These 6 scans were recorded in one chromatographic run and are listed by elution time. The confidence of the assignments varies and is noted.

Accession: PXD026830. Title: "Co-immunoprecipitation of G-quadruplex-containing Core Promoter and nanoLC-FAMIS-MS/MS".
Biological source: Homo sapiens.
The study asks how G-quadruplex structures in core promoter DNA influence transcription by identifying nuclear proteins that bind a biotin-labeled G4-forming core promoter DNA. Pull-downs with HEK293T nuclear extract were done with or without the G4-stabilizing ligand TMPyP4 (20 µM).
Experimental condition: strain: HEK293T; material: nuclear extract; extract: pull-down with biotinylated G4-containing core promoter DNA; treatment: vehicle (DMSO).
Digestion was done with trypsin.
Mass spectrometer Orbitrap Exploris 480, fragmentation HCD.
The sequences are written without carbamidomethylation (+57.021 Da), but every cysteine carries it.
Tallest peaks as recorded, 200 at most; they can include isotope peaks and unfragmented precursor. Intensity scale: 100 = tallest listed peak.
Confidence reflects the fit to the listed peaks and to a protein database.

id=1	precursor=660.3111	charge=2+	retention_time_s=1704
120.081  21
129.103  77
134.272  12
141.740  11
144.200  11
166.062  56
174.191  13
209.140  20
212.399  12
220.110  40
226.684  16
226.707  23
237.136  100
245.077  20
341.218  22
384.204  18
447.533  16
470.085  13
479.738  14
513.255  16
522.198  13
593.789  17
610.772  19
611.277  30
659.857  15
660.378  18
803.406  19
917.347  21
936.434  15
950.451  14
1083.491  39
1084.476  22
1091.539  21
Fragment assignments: y8 = 936.43 | y9 = 1083.49 | y10++ = 610.77 | b2 = 237.14 | b3 = 384.20 | b4 = 513.26 | b10++ = 593.79 | y2-H2O = 245.08 | a2 = 209.14 | Imm-F = 120.08
Suggested sequence: VHFEESSKLED
Match probability: 0.99
Measured neutral mass: 1318.608 Da

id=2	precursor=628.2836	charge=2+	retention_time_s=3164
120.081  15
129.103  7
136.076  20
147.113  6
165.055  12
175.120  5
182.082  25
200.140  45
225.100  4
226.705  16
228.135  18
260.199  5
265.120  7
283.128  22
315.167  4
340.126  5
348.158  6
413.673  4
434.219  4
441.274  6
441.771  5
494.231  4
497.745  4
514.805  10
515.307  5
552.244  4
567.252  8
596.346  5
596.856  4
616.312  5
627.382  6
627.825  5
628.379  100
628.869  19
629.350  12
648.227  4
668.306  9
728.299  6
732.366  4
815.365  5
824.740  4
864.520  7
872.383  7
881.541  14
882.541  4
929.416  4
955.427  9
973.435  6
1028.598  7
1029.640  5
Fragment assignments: y1 = 182.08 | y2 = 283.13 | b2 = 228.14 | b3 = 315.17 | b5 = 567.25 | b6 = 668.31 | b7 = 815.37 | b8 = 872.38 | b9 = 973.44 | y2-H2O = 265.12 | b4-H2O = 434.22 | b9-H2O = 955.43 | a2 = 200.14 | internal-SH = 225.10 | internal-SHD = 340.13 | Imm-F = 120.08 | Imm-Y = 136.08
Suggested sequence: NISHDTFGTTY
Match probability: 0.99
Measured neutral mass: 1254.553 Da

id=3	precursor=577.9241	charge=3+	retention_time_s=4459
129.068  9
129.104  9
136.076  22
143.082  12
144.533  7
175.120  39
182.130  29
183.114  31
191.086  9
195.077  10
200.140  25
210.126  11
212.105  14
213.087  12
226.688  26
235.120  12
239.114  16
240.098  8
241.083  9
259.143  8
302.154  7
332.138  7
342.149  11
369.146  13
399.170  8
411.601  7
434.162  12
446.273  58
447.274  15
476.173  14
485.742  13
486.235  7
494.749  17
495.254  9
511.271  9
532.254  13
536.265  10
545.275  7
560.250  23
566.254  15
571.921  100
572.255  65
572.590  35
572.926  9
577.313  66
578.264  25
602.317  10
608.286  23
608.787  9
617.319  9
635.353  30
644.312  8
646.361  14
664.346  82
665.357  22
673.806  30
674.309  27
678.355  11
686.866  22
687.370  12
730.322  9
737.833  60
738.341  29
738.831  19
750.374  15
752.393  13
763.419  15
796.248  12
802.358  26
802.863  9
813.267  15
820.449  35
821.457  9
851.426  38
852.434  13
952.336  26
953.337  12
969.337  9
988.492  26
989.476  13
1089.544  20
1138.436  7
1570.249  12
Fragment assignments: none
Suggested sequence: no reliable match
Measured neutral mass: 1730.750 Da

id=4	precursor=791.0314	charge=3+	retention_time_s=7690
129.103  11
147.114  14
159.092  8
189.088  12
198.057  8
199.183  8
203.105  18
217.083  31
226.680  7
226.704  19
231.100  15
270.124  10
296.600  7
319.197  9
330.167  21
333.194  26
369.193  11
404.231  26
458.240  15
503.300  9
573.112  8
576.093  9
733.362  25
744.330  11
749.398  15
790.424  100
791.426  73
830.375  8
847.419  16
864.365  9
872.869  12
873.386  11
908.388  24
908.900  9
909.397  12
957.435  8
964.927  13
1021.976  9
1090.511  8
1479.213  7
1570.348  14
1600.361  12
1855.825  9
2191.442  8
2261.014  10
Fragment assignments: y1 = 147.11 | y3 = 319.20 | y8 = 864.37 | y16++ = 872.87 | y17++ = 908.39 | y18++ = 964.93 | b2 = 217.08 | b3 = 330.17 | y1-H2O = 129.10 | a2 = 189.09
Suggested sequence: SELLLAEEPGFLEGEDGEDTAK + a sodium ion in place of a proton (+21.982 Da) (site open)
Match probability: 0.40
Not ruled out: another sequence or form (0.60)
Measured neutral mass: 2370.072 Da

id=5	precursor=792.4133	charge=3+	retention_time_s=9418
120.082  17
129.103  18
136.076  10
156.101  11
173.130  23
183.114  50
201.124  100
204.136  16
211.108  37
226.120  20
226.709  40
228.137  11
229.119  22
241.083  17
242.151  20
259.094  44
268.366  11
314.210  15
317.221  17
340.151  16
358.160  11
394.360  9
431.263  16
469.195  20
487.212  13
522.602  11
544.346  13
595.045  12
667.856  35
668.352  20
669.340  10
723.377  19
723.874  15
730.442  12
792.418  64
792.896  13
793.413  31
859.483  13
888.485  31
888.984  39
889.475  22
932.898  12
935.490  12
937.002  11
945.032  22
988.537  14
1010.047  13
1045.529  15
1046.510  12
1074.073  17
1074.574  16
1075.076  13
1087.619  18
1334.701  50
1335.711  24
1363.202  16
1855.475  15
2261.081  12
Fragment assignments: none
Suggested sequence: no confident match
Measured neutral mass: 2374.218 Da

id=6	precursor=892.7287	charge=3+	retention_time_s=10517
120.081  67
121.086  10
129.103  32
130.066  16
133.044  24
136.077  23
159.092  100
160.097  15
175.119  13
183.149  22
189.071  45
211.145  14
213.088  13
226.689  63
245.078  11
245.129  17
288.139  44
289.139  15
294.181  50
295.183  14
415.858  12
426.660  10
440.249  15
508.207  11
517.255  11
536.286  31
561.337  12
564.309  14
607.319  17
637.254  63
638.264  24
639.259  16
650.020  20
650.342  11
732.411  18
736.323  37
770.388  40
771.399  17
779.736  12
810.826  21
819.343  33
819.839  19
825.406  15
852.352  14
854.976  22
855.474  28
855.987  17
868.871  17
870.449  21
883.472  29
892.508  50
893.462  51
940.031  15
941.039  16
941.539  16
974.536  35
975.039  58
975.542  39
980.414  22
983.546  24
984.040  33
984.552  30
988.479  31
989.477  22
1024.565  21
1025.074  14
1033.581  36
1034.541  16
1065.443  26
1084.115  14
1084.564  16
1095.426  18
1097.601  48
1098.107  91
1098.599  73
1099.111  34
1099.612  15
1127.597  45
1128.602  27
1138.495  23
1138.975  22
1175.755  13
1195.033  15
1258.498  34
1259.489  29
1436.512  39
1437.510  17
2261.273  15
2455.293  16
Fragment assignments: y5 = 536.29 | y6 = 607.32 | y7 = 770.39 | y8 = 883.47 | y10 = 1127.60 | y19++ = 1138.50 | y20++ = 1195.03 | b2 = 189.07 | b3 = 288.14 | b12 = 1436.51 | y1-H2O = 129.10 | Imm-F = 120.08 | Imm-C(cam) = 133.04 | Imm-Y = 136.08 | Imm-F iso1 = 121.09 | y10 iso1 = 1128.60 | b12 iso1 = 1437.51
Suggested sequence: MGVLFCSSCCPDLPFIYAFGGQK and a sodium ion in place of a proton (+21.982 Da), position not fixed by the fragments
Match probability: 0.40
Not ruled out: another sequence or form (0.60)
Measured neutral mass: 2675.164 Da